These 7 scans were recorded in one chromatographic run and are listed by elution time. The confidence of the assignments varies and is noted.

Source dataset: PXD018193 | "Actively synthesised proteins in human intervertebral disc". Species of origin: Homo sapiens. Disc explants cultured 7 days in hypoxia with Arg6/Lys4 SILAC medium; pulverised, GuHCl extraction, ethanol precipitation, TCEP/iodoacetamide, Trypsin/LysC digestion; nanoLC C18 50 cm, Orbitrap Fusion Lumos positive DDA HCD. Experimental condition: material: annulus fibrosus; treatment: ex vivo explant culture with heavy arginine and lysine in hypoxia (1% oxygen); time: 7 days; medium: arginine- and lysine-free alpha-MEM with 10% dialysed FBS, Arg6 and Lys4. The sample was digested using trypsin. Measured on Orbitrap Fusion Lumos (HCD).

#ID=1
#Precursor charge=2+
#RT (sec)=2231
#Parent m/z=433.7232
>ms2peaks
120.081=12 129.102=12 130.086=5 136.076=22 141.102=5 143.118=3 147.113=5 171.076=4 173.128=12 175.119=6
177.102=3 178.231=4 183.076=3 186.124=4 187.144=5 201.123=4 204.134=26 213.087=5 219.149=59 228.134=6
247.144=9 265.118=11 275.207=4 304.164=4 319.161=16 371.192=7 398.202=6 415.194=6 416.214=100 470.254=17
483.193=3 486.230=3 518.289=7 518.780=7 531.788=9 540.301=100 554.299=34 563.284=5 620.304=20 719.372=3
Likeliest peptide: FVGFPD(cam)K
Chance of being right: 75%
Lower-ranked matches: none of these [25%]
Observed mass: 865.432 Da
Interpreted peaks: y1 147.11 | y2 319.16 | y3 416.21 | y4 563.28 | y5 620.30 | y6 719.37 | b2 247.14 | b3 304.16 | y1-H2O 129.10 | y1-NH3 130.09 | y3-H2O 398.20 | a2 219.15 | imm(F) 120.08

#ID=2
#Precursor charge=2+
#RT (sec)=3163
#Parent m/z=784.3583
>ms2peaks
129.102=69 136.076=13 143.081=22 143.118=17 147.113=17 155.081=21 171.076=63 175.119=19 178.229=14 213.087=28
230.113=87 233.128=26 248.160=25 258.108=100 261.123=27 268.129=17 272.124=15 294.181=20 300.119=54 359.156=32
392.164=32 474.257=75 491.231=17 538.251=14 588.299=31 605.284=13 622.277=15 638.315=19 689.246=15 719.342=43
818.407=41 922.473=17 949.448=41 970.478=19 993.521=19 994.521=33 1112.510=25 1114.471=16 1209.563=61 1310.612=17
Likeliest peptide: (cam)-AETPYMVMNPETK
Chance of being right: 60%
Lower-ranked matches: AE(cam)TPYMVMNPETK [10%]; none of these [30%]
The peaks do not settle the modification site.
Observed mass: 1566.702 Da
Interpreted peaks (top candidate): y1 147.11 | y2 248.16 | y4 474.26 | y5 588.30 | y6 719.34 | y7 818.41 | y8 949.45 | y9 1112.51 | y10 1209.56 | y10++ 605.28 | y11 1310.61 | b2 258.11 | b3 359.16 | y1-H2O 129.10 | a2 230.11 | internal PY-CO 233.13 | internal PY 261.12 | internal PYM 392.16 | internal PYMV 491.23 | imm(Y) 136.08

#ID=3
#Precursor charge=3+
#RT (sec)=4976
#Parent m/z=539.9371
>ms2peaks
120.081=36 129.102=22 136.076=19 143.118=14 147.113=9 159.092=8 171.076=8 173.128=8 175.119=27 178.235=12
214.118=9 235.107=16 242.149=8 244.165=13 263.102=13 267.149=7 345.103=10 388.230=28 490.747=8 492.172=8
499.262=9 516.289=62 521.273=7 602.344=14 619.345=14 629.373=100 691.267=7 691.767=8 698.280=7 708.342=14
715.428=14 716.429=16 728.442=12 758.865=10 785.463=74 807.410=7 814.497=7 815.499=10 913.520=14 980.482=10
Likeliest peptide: GGVNDN(deam)FQGVLQNVR
Chance of being right: 50%
Lower-ranked matches: GGVN(deam)DNFQGVLQNVR [45%]
The peaks do not settle the modification site.
Observed mass: 1616.789 Da
Interpreted peaks (top candidate): y1 175.12 | y3 388.23 | y4 516.29 | y5 629.37 | y6 728.44 | y7 785.46 | y8 913.52 | b3 214.12 | y4-NH3 499.26 | internal N(deam)F-CO 235.11 | internal LQ 242.15 | internal N(deam)F 263.10 | internal NDN(deam) 345.10 | internal NDN(deam)F 492.17 | imm(F) 120.08

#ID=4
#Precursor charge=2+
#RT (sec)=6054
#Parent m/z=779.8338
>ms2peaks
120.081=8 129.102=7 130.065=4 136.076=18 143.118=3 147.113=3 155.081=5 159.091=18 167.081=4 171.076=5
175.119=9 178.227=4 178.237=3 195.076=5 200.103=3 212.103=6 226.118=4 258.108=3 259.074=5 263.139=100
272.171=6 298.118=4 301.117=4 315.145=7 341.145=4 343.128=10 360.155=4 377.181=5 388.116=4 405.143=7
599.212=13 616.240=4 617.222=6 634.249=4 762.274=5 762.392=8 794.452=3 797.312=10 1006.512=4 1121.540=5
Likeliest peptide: QM(ox)EQTYWQANPF
Chance of being right: 90%
Lower-ranked matches: nothing close
Mods: oxidation on M2
Intensity explained: 65%
Observed mass: 1557.653 Da
Order taken from the database: Q1-E3, Q4-T5, W7-A9, P11-F12
Interpreted peaks: y2 263.14 | y3 377.18 | b3 405.14 | b5 634.25 | b6 797.31 | y3-NH3 360.16 | b2-CH4SO 212.10 | b2-NH3 259.07 | b3-CH4SO 341.15 | b3-NH3 388.12 | b5-H2O 616.24 | b5-NH3 617.22 | internal QA 200.10 | internal EQ 258.11 | internal WQ 315.15 | imm(F) 120.08 | imm(Y) 136.08 | imm(W) 159.09

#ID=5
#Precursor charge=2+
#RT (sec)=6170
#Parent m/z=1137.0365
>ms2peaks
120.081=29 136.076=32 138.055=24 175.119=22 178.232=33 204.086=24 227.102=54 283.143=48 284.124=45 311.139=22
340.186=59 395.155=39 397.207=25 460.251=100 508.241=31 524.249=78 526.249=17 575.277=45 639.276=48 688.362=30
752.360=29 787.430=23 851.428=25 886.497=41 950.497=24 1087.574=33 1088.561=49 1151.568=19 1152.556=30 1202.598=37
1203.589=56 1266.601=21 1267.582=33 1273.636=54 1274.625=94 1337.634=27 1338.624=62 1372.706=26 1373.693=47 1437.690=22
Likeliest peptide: FYEGPELVADSN(deam)VVLDTTM(ox)R
Chance of being right: 95%
Lower-ranked matches: nothing close
Mods: deamidation on N12 and oxidation on M19
Intensity explained: 72%
Observed mass: 2272.058 Da
Order taken from the database: F1-Y2, E3-L7, S11-N12, T17-M19
Interpreted peaks: y1 175.12 | y4 524.25 | y5 639.28 | y6 752.36 | y7 851.43 | y8 950.50 | y10 1152.56 | y11 1267.58 | y12 1338.62 | y13 1437.69 | b2 311.14 | y4-CH4SO 460.25 | y5-CH4SO 575.28 | y6-CH4SO 688.36 | y7-CH4SO 787.43 | y8-CH4SO 886.50 | y10-CH4SO 1088.56 | y11-CH4SO 1203.59 | y12-CH4SO 1274.63 | y13-CH4SO 1373.69 | a2 283.14 | internal EGP 284.12 | internal PEL 340.19 | internal GPEL 397.21 | imm(F) 120.08 | imm(Y) 136.08

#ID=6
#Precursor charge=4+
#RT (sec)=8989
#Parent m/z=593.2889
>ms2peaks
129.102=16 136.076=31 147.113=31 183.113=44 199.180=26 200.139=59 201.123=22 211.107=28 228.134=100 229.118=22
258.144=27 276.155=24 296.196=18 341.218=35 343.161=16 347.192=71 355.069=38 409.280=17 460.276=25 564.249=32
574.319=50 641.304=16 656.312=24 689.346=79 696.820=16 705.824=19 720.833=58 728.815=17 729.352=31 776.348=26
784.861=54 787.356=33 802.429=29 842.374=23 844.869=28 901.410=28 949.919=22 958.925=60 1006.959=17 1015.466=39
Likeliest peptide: no peptide assigned
Observed mass: 2369.126 Da

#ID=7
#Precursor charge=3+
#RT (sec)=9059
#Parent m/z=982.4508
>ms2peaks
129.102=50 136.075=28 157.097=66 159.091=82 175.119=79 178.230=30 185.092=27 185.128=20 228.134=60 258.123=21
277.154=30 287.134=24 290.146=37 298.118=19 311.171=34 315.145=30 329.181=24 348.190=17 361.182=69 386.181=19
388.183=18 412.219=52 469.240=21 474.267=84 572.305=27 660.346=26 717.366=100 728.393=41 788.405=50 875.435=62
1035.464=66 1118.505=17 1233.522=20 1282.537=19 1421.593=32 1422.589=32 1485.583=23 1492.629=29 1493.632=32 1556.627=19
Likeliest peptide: (carb)-LATTGQLYLAWQAGMDM(ox)C(cam)SAGWLADR
Chance of being right: 60%
Lower-ranked matches: (carb)-LATTGQLYLAWQAGM(ox)DMC(cam)SAGWLADR [30%]
The peaks do not settle the modification site.
Observed mass: 2944.331 Da
Interpreted peaks (top candidate): y1 175.12 | y2 290.15 | y3 361.18 | y4 474.27 | y5 660.35 | y6 717.37 | y7 788.41 | y8 875.44 | y9 1035.46 | y13 1485.58 | y14 1556.63 | b1 157.10 | b2 228.13 | b3 329.18 | b7 728.39 | y10-CH4SO 1118.51 | y11-CH4SO 1233.52 | y13-CH4SO 1421.59 | y14-CH4SO 1492.63 | b3-H2O 311.17 | b4-H2O 412.22 | b5-H2O 469.24 | a1 129.10 | internal LA 185.13 | internal AW 258.12 | internal LY 277.15 | internal TGQ 287.13 | internal WQ 315.15 | internal YLA 348.19 | internal AWQ 386.18 | internal TTGQ 388.18 | imm(Y) 136.08 | imm(W) 159.09 | y13-CH4SO isotope 1422.59 | y14-CH4SO isotope 1493.63